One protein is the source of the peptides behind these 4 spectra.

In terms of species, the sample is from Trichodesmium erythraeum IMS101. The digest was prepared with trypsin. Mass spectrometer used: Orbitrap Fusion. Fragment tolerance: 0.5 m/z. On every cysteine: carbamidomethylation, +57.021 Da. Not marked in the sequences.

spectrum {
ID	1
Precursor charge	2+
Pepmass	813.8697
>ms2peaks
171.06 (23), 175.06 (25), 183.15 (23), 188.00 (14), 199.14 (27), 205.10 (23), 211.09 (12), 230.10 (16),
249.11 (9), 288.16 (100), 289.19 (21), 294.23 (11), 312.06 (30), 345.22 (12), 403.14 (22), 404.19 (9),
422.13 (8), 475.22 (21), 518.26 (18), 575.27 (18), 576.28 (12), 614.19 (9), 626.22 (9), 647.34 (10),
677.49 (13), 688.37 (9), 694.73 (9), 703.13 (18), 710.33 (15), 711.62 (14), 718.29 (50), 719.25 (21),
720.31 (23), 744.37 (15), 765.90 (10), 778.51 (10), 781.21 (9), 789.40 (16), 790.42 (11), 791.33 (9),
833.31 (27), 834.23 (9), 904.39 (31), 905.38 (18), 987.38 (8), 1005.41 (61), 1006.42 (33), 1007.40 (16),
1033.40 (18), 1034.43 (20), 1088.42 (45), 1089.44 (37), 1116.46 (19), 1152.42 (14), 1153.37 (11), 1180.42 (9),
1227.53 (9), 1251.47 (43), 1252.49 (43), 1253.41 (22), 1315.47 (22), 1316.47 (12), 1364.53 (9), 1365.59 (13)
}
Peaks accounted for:
288.16 → y2
1005.41 → y9
718.29 → y6
1006.42 → y9 M+1
904.39 → y8
312.06 → b3
199.14 → b2
833.31 → y7
175.06 → y1
171.06 → a2
1315.47 → y11
403.14 → y3
719.25 → y6 M+1
475.22 → b4
518.26 → y4
905.38 → y8 M+1
1152.42 → y10
1316.47 → y11 M+1
294.23 → b3-H2O
1153.37 → y10 M+1
647.34 → y5
834.23 → y7 M+1
987.38 → y9-H2O
Peptide call: TPIYM[Oxidation]TADAEDDLR - 0.99

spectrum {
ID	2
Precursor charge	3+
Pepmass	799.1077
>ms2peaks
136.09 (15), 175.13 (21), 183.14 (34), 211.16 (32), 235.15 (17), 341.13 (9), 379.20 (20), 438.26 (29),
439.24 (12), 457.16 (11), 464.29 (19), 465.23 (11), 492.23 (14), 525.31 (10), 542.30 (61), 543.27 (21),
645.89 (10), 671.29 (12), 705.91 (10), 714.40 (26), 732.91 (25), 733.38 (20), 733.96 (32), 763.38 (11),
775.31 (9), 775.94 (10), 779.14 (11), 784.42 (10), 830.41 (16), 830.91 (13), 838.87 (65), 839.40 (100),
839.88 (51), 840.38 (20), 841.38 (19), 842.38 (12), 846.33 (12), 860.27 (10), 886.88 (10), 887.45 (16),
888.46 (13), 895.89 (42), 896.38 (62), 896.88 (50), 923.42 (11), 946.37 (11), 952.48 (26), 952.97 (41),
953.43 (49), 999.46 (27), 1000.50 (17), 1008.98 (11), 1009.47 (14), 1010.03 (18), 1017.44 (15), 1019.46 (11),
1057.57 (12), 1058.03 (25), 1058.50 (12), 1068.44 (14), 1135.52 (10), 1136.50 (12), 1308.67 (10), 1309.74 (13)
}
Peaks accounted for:
839.40 → y16++
896.38 → y17++
542.30 → y5
952.97 → y18++
183.14 → b2
999.46 → y10
732.91 → y14++
543.27 → y5 M+1
175.13 → y1
379.20 → b4
464.29 → a5
1000.50 → y10 M+1
492.23 → b5
1057.57 → y20++
671.29 → y6
1008.98 → y19++
525.31 → y5-NH3
1308.67 → y13
645.89 → y13-H2O++
784.42 → y7
Peptide call: [Gln->pyro-Glu]-QAVPLLNPDRPLVGTGLEPQAAR - 0.99

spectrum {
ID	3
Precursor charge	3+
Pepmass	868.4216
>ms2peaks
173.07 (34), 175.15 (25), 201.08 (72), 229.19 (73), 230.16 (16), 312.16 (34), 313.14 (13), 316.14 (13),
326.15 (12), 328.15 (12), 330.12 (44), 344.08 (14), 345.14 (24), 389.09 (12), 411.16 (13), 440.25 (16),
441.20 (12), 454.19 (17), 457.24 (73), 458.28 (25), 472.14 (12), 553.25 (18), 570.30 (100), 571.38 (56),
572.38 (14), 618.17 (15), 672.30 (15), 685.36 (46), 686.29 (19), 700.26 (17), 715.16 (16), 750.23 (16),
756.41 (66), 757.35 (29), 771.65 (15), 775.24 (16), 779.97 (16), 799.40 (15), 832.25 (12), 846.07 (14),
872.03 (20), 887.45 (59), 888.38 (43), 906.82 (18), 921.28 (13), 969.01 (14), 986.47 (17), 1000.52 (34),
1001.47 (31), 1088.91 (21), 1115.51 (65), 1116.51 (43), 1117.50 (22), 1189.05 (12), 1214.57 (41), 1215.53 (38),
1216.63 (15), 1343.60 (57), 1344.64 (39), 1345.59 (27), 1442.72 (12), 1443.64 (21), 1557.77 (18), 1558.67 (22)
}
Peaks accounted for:
570.30 → y5
229.19 → b2 or y4++
457.24 → y4
201.08 → a2
756.41 → y7
1115.51 → y10
887.45 → y8
1343.60 → y12
685.36 → y6
330.12 → b3
1116.51 → y10 M+1
1214.57 → y11
1344.64 → y12 M+1
1215.53 → y11 M+1
312.16 → b3-H2O
1000.52 → y9
757.35 → y7 M+1
458.28 → y4 M+1
175.15 → y1
686.29 → y6 M+1
553.25 → y5-NH3
1557.77 → y14
440.25 → y4-NH3
672.30 → y12++
799.40 → b8-H2O
411.16 → b4-H2O
1442.72 → y13
Peptide call: VETVDDGTTQDVEVDLMADLPGKR - 0.99

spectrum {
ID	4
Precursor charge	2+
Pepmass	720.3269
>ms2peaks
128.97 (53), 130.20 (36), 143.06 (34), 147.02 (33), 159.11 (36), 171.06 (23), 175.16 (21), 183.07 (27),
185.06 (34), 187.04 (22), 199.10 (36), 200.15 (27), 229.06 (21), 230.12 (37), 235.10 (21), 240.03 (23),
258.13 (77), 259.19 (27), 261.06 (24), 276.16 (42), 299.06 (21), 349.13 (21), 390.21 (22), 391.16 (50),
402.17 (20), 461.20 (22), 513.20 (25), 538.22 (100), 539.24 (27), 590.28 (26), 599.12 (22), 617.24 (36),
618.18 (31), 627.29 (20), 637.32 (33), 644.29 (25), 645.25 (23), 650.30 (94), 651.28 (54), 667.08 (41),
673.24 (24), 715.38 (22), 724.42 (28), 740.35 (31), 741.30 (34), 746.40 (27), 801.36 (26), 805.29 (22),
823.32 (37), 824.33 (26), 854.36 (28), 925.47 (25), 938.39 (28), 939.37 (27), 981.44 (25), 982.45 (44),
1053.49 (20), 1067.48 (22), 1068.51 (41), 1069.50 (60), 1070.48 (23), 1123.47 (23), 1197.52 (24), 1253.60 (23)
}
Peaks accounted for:
538.22 → y4
258.13 → y2-H2O
391.16 → y3
276.16 → y2
230.12 → b2
823.32 → y6
159.11 → Imm-W
617.24 → b6
147.02 → y1
637.32 → y5
938.39 → y7
539.24 → y4 M+1
1123.47 → y9
299.06 → b3-H2O
402.17 → b7++
Peptide call: DNSGKDWVFDEK - 0.99

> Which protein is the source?
DNA-directed RNA polymerase subunit beta (rpoB, Q110H1).

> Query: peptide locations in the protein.
TPIYMTADAEDDLR (468-481), QAVPLLNPDRPLVGTGLEPQAAR (554-576), DNSGKDWVFDEK (914-925), VETVDDGTTQDVEVDLMADLPGKR (1062-1085).

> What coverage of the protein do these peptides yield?
The coverage comes to 73 of 1102 residues, or 7%.